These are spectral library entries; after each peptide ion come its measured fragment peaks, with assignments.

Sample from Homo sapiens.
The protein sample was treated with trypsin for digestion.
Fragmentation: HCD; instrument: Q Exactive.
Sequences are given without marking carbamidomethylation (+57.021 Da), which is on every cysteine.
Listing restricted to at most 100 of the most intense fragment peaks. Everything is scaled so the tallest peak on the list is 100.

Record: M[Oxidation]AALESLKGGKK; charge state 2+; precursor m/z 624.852
<106.6185, 4>
<110.0715, 12>
<119.0815, 7>
<120.0809, 3>
<127.0864, 10>
<129.1021, 44> (y1-H2O)
<130.0860, 12> (y1-NH3)
<147.1125, 28> (y1)
<155.0811, 10> (b2-CH4SO)
<157.1333, 3> (internal-AL-CO)
<175.1187, 50>
<185.1286, 5> (internal-AL)
<191.0845, 62> (a2)
<198.0869, 7>
<208.1083, 2>
<208.3871, 6>
<219.0795, 100> (b2)
<219.0919, 2>
<226.1182, 21> (b3-CH4SO)
<230.1496, 6>
<240.1339, 5>
<241.1293, 2>
<251.1496, 4>
<262.0850, 8>
<262.1216, 15> (a3)
<272.1060, 2> (b3-H2O)
<275.2078, 3> (y2)
<290.1164, 74> (b3)
<294.1476, 11>
<303.8774, 3>
<311.2069, 4>
<326.1112, 9>
<332.2274, 4> (y3)
<339.2018, 5> (b4-CH4SO)
<343.2330, 5>
<364.2325, 2>
<365.2366, 5>
<371.2399, 8> (y4-H2O)
<375.2059, 3> (a4)
<389.2498, 29> (y4)
<397.1495, 4>
<403.1996, 9> (b4)
<407.2315, 6>
<423.7531, 2> (y8 2+)
<468.2439, 2> (b5-CH4SO)
<468.2903, 2>
<472.2193, 2>
<480.1869, 5>
<480.2959, 6> (y9 2+)
<485.3211, 2>
<515.8149, 18> (y10 2+)
<517.3447, 18> (y5)
<518.2179, 2>
<532.2421, 7> (b5)
<551.3335, 7> (y11 2+)
<551.7953, 2> (b11 2+)
<552.2307, 2>
<556.3255, 20>
<564.3600, 6>
<565.3431, 5>
<570.3236, 10>
<571.3519, 7>
<574.6900, 2>
<575.3301, 5>
<579.3423, 3>
<579.8448, 4>
<582.3708, 27>
<583.8437, 7>
<584.3408, 22>
<592.8522, 86> (p-CH4SO 2+)
<593.2127, 6>
<607.3121, 22>
<607.3691, 4>
<608.3502, 7>
<615.8461, 15> (p-H2O 2+)
<630.4288, 11> (y6)
<700.3969, 6>
<717.4597, 50> (y7)
<729.3496, 9>
<813.4799, 9>
<828.4931, 13> (y8-H2O)
<842.4368, 15> (b8-H2O)
<846.5020, 77> (y8)
<884.5208, 8>
<924.3217, 10>
<927.5231, 7>
<941.5748, 6> (y9-H2O)
<955.5180, 9>
<959.5856, 98> (y9)
<967.3577, 2>
<988.3402, 4>
<991.5181, 5>
<1012.6126, 5> (y10-H2O)
<1030.6227, 78> (y10)
<1038.5847, 5> (b11-CH4SO)
<1056.5736, 6>
<1101.6577, 19> (y11)
<1102.6788, 2>
<1111.6394, 8>
<1120.5762, 5>
Estimated confidence: 99%

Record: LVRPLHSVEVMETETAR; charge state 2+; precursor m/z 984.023
<109.2696, 16>
<109.3332, 91>
<109.3379, 15>
<109.3513, 7>
<109.3553, 5>
<109.3815, 5>
<109.3889, 59>
<109.3934, 8>
<110.0713, 15> (immonium H)
<112.0871, 4> (immonium R-NH3)
<129.1020, 36>
<130.0860, 5>
<136.0755, 9>
<138.0550, 6>
<147.1123, 18>
<175.1189, 48> (y1)
<201.1232, 6>
<209.3742, 4>
<209.3841, 5>
<216.0982, 5>
<244.1653, 6>
<246.0115, 16>
<246.0721, 27>
<246.1245, 5>
<258.1443, 17>
<274.9598, 5>
<276.1552, 5>
<288.2029, 6>
<301.1136, 16>
<303.8741, 5>
<329.1088, 5>
<343.1609, 25>
<347.2030, 24> (y3)
<349.1501, 7>
<369.2604, 45> (b3)
<386.2014, 7>
<407.1960, 54>
<414.1979, 37>
<447.1484, 7>
<464.1769, 15>
<466.2511, 6>
<472.2524, 4>
<532.2396, 20>
<549.2654, 15>
<560.2327, 14>
<570.2568, 44>
<577.2541, 7>
<577.2950, 20> (y5)
<595.2196, 6>
<627.3558, 4>
<641.2968, 14>
<664.2810, 5>
<691.2733, 6>
<708.3023, 9>
<716.4545, 5> (b6)
<755.3372, 46>
<765.3683, 19>
<786.4456, 50>
<789.4017, 6>
<799.8904, 7> (y14 2+)
<837.3414, 5>
<852.4393, 7> (b15-H2O 2+)
<869.4311, 16> (y15-NH3 2+)
<878.4447, 5>
<903.4886, 17>
<954.0096, 6>
<955.4736, 4>
<960.5596, 16>
<962.0087, 33>
<965.4894, 7>
<966.0070, 4>
<966.4320, 5>
<969.0103, 9>
<974.4701, 7>
<975.0165, 50> (p-H2O 2+)
<975.5096, 100> (p-NH3 2+)
<975.9108, 17>
<1031.5970, 14> (b9)
<1094.5037, 6>
<1103.5621, 6>
<1122.0431, 7>
<1130.6696, 5> (b10)
<1197.5842, 15>
<1251.5876, 19> (y11)
<1261.7070, 6> (b11)
<1334.8809, 5>
<1378.7014, 16>
<1379.6805, 5>
<1388.6533, 7> (y12)
<1390.7505, 24> (b12)
<1395.6732, 20>
<1421.7318, 19>
<1424.6547, 5>
<1453.7179, 6>
<1509.7483, 16>
<1524.7460, 6>
<1598.7832, 56> (y14)
<1620.8362, 21> (b14)
<1792.9200, 8> (b16)
<1810.9358, 5>
Estimated confidence: 99%

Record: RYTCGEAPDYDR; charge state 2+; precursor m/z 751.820
<110.0715, 4>
<112.0869, 6> (immonium R-NH3)
<129.1020, 16>
<136.0752, 6> (immonium Y)
<147.1124, 8>
<157.1078, 7> (y1-H2O)
<158.0918, 6> (y1-NH3)
<175.1187, 94> (y1)
<187.9506, 4>
<187.9599, 3>
<191.6303, 4>
<209.0784, 4>
<209.0894, 9>
<250.1188, 7>
<262.1387, 6>
<273.1183, 5> (y2-NH3)
<278.1132, 9>
<283.1419, 6>
<290.1464, 5> (y2)
<303.8811, 8>
<327.1658, 9>
<360.1527, 4> (y6-NH3 2+)
<375.2237, 26>
<377.1802, 36>
<398.2015, 5>
<402.8315, 4>
<403.2011, 7>
<405.6751, 4>
<436.1828, 5> (y3-NH3)
<453.2085, 100> (y3)
<474.2888, 6>
<491.1792, 7> (internal-PDYD)
<618.8322, 4>
<648.2598, 5> (y5-NH3)
<665.2872, 5> (y5)
<670.3704, 14>
<689.7165, 5>
<719.4472, 8>
<729.8037, 5>
<734.3687, 14>
<736.3229, 18> (y6)
<742.8104, 16> (p-H2O 2+)
<743.3038, 71> (p-NH3 2+)
<757.4287, 6>
<767.3127, 26> (b6)
<810.3516, 5> (a7)
<838.3469, 34> (b7)
<1019.5103, 29>
<1033.3984, 7> (b9-NH3)
<1050.4265, 94> (b9)
<1063.5334, 6>
<1100.6281, 5>
<1105.5145, 31>
<1128.1663, 4>
<1176.5457, 5>
<1183.4629, 9> (y10)
<1306.7181, 5>
<1328.5198, 50> (b11)
<1346.5243, 21> (y11)
<1443.5739, 7>
Estimated confidence: 99%

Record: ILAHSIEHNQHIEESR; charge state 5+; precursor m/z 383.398
<102.0551, 6> (immonium E)
<103.0545, 3>
<104.0531, 3>
<110.0714, 45> (immonium H)
<112.0871, 13> (immonium R-NH3)
<116.0706, 1>
<120.0807, 100>
<125.1072, 3>
<129.1020, 15>
<130.0860, 4>
<136.0754, 13>
<142.1224, 12>
<147.1124, 6>
<152.1069, 5>
<157.1332, 7>
<158.0921, 3> (y1-NH3)
<159.0760, 3>
<166.0608, 2>
<169.1335, 5>
<173.1283, 9>
<175.1188, 14> (y1)
<181.1080, 2>
<185.1283, 1>
<187.1439, 32>
<191.1176, 42>
<192.0763, 3>
<197.1279, 2>
<199.1803, 3> (a2)
<208.7769, 3>
<209.1029, 8>
<213.1226, 2>
<215.1388, 17>
<217.1367, 3>
<219.1126, 16>
<225.0978, 2>
<239.1136, 4>
<244.1650, 7>
<262.1507, 13> (y2)
<266.1241, 3>
<274.6500, 1>
<276.1408, 1>
<299.1385, 14>
<317.1626, 2> (y5 2+)
<322.1867, 2> (internal-LAH)
<326.6640, 5>
<327.1333, 3>
<331.6568, 2>
<334.1384, 1>
<341.2177, 21>
<347.2184, 4>
<374.2013, 4>
<375.2353, 3>
<380.5285, 1>
<385.6919, 3> (y6 2+)
<391.1912, 7> (y3)
<400.1930, 2>
<400.4408, 3>
<404.6946, 7>
<404.9443, 4>
<422.7054, 2>
<423.1712, 1>
<432.2555, 28>
<450.9756, 1>
<467.2234, 3> (internal-HSIE)
<477.2198, 4>
<478.2249, 5>
<487.2761, 23>
<492.2243, 3>
<493.9024, 1>
<494.2532, 6>
<495.2283, 5>
<502.2246, 4> (y4-H2O)
<506.7438, 5> (y8 2+)
<513.7466, 3>
<520.2350, 21> (y4)
<524.2176, 1>
<527.7448, 2>
<529.2717, 1>
<530.2552, 1>
<533.2521, 3>
<533.5861, 4>
<539.2555, 4> (y13 3+)
<539.5913, 6> (y13 3+ isotope)
<547.2823, 84>
<551.2739, 48> (b14 3+)
<555.3472, 4>
<562.9341, 2> (y14 3+)
<575.2729, 6> (y9 2+)
<588.3239, 19>
<598.3075, 4>
<618.3194, 46>
<633.3185, 10> (y5)
<639.7931, 4> (y10 2+)
<652.3216, 39>
<662.3078, 6>
<677.3334, 1>
<739.8506, 8> (y12 2+)
<770.3719, 6> (y6)
<846.3845, 3>
<1012.4763, 3> (y8)
Estimated confidence: 99%

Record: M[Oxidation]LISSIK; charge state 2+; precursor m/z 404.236
<102.0551, 2>
<110.0713, 7>
<113.1072, 3>
<120.0807, 12>
<124.1119, 7>
<129.1020, 59> (y1-H2O)
<130.0320, 7>
<130.0860, 53> (y1-NH3)
<136.0754, 28>
<141.1019, 13>
<147.1125, 78> (y1)
<148.0422, 5>
<150.0912, 5>
<152.1067, 3>
<155.1174, 2>
<169.1332, 58>
<173.1282, 19> (internal-IS-CO)
<175.1186, 10>
<183.1125, 3> (internal-IS-H2O)
<184.0628, 5>
<191.1174, 3>
<197.1279, 8> (b2-CH4SO)
<199.1801, 7> (internal-LI-CO)
<201.1229, 9> (internal-IS)
<216.1049, 3>
<217.0652, 2>
<225.5788, 3>
<227.1749, 6> (internal-LI)
<231.1697, 2>
<233.1313, 100> (a2)
<233.1425, 3>
<237.1589, 2>
<242.1854, 4> (y2-H2O)
<252.1335, 5>
<255.1694, 3>
<259.1643, 2>
<260.1965, 23> (y2)
<261.1263, 23> (b2)
<270.1444, 28> (internal-ISS-H2O)
<274.1755, 3> (y5 2+)
<282.1806, 6>
<282.2169, 14>
<288.1550, 11> (internal-ISS)
<289.2054, 2>
<292.2007, 2>
<296.1962, 3>
<310.2118, 18> (b3-CH4SO)
<324.1911, 9>
<329.2174, 3> (y3-H2O)
<330.1673, 6>
<331.6962, 3>
<334.1756, 3>
<335.7098, 10>
<340.7014, 3>
<342.6739, 2>
<346.2149, 2> (a3)
<347.2281, 26> (y3)
<355.2325, 4>
<362.7148, 2>
<363.2309, 2>
<365.2174, 5>
<369.2238, 7>
<372.2358, 96> (p-CH4SO 2+)
<373.2437, 6>
<374.2098, 20> (b3)
<375.2024, 2>
<381.2119, 6>
<383.2280, 16>
<393.2122, 15>
<395.7214, 7> (p-NH3 2+)
<396.2122, 3>
<397.2432, 3> (b4-CH4SO)
<398.2389, 3>
<401.2389, 5> (internal-LISS)
<411.2230, 14>
<416.2484, 6> (y4-H2O)
<434.2598, 89> (y4)
<444.2458, 5>
<466.2650, 12>
<478.3005, 5>
<484.2755, 26> (b5-CH4SO)
<496.3107, 7>
<506.2963, 4>
<524.3064, 3>
<529.3365, 7> (y5-H2O)
<539.3146, 3>
<547.3434, 100> (y5)
<551.3530, 3>
<557.3282, 12>
<569.3642, 7>
<579.3493, 9>
<597.3593, 8> (b6-CH4SO)
<605.2864, 3>
<634.3896, 3>
<640.4008, 2>
<644.3718, 7>
<652.4019, 12>
<660.4268, 28> (y6)
<670.4110, 87>
<791.4124, 5>
Estimated confidence: 99%

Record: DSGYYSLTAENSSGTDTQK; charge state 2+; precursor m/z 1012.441
<103.3874, 2>
<129.1021, 4> (y1-H2O)
<130.0865, 3> (y1-NH3)
<136.0754, 59> (immonium Y)
<136.0810, 3>
<137.6136, 3>
<138.0545, 3>
<144.1139, 2>
<147.1125, 7> (y1)
<159.8474, 2>
<173.1282, 3>
<178.0798, 2>
<185.0558, 3> (b2-H2O)
<193.0974, 4>
<203.0658, 3> (b2)
<233.0925, 2> (internal-YS-H2O)
<242.0766, 26> (b3-H2O)
<251.1021, 3> (internal-YS)
<252.0651, 2>
<257.1598, 3> (y2-H2O)
<258.1449, 3> (y2-NH3)
<260.0873, 18> (b3)
<273.7906, 2>
<275.1707, 3> (y2)
<299.1386, 3>
<302.1712, 3> (internal-SLT)
<303.8756, 12>
<303.8927, 2>
<308.1238, 15> (internal-SGY)
<360.1194, 3>
<366.1286, 2>
<376.2173, 15> (y3)
<377.1452, 4>
<378.1285, 8>
<395.1554, 35> (a4)
<405.1399, 3> (b4-H2O)
<414.1644, 3> (internal-YYS)
<423.1501, 31> (b4)
<424.1818, 9>
<437.1501, 2>
<442.1928, 12>
<465.1596, 3>
<471.1849, 9> (internal-SGYY)
<473.2364, 2> (y4-H2O)
<491.2096, 3>
<491.2460, 12> (y4)
<492.1708, 5>
<502.2522, 2>
<540.2061, 3>
<558.2191, 8> (a5)
<568.2020, 4> (b5-H2O)
<586.2125, 10> (b5)
<587.2444, 2>
<592.2902, 8> (y5)
<605.2556, 4>
<645.2452, 3> (a6)
<649.3119, 15> (y6)
<655.2332, 9> (b6-H2O)
<673.2438, 8> (b6)
<736.3452, 25> (y7)
<740.3193, 2>
<759.1289, 2>
<768.3145, 3> (b7-H2O)
<786.3257, 4> (b7)
<788.4078, 2>
<805.3666, 3> (y8-H2O)
<823.3773, 30> (y8)
<823.9824, 2>
<851.3494, 2>
<859.9631, 2>
<861.9772, 3>
<863.3392, 8>
<869.3644, 3> (b8-H2O)
<887.9720, 2>
<919.4110, 4> (y9-H2O)
<920.3970, 3> (y9-NH3)
<927.4896, 28>
<937.4203, 43> (y9)
<940.4056, 2> (b9-H2O)
<942.2024, 8>
<994.4895, 4>
<1048.4469, 8> (y10-H2O)
<1049.4382, 9> (y10-NH3)
<1066.4608, 44> (y10)
<1101.4709, 3>
<1119.4775, 4>
<1121.4690, 12>
<1137.4996, 68> (y11)
<1220.5304, 11> (y12-H2O)
<1238.5460, 100> (y12)
<1238.7095, 2>
<1333.6110, 3> (y13-H2O)
<1351.6321, 37> (y13)
<1417.2153, 11>
<1420.6475, 9> (y14-H2O)
<1421.6342, 9> (y14-NH3)
<1438.6639, 59> (y14)
<1583.7129, 2> (y15-H2O)
<1584.7220, 3> (y15-H2O isotope)
<1601.7241, 24> (y15)
Estimated confidence: 99%